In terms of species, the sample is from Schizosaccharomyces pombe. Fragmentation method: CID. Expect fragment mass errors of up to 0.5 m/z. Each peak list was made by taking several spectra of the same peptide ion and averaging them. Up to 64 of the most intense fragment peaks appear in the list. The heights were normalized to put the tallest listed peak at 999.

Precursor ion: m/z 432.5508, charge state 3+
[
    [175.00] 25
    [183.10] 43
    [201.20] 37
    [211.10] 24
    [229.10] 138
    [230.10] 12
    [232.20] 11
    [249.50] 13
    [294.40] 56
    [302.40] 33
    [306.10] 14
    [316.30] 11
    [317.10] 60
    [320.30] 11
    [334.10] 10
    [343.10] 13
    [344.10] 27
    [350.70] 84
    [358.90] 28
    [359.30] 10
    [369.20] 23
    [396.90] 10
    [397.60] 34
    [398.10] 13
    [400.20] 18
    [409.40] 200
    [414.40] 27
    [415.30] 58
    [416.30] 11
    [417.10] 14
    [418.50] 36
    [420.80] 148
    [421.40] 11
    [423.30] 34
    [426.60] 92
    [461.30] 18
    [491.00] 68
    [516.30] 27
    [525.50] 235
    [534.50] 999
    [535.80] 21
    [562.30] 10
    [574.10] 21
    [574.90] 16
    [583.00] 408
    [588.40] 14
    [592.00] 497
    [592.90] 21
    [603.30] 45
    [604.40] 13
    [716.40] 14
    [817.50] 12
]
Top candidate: IDSYTLSFHGR (confident, 99%)
PTMs: none | Elemental formula: C58H86N16O18 | Calculated mass: 1294.6306 Da | Intensity explained: 75% | Bonds covered: 9 of 10 | Protein match: Uncharacterized ABC transporter ATP-binding protein C16H5.08c (SPBC16H5.08c, O42943) | Location: 78-88 | Organism: Schizosaccharomyces pombe | Residues whose order the peaks leave open: H9-G10
Peak labels:
* 175.00 = y1
* 201.20 = a2
* 211.10 = b2-H2O
* 229.10 = b2
* 302.40 = y5++
* 358.90 = y6++
* 369.20 = y3
* 409.40 = y7++
* 426.60 = prec-H2O+++
* 491.00 = y8++
* 516.30 = y4
* 525.50 = y9-H2O++
* 534.50 = y9++
* 583.00 = y10-H2O++
* 592.00 = y10++
* 603.30 = y5
* 604.40 = y5 isotope